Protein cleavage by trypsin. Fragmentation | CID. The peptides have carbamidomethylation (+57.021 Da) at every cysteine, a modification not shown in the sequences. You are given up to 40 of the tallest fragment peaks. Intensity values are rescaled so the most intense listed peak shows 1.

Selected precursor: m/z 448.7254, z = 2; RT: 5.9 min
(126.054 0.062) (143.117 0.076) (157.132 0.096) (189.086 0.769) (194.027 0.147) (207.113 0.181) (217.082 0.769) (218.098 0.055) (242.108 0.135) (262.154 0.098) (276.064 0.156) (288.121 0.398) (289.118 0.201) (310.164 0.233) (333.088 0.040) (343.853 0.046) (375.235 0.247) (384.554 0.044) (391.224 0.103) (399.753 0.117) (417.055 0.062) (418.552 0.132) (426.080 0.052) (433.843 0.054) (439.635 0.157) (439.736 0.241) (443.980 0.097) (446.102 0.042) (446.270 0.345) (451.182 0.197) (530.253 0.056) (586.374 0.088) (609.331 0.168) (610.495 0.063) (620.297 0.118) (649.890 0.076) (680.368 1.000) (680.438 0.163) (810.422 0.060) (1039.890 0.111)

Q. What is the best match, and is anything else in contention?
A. SEAYAISR (0.99)

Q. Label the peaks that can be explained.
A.
y6 680.368
b2 217.082
a2 189.086
b3 288.121
y4 446.270
y3 375.235
b4 451.182
y5 609.331
y2 262.154

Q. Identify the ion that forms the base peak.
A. Peak m/z 680.368 -> y6: the last 6 residues (AYAISR), charge 1+.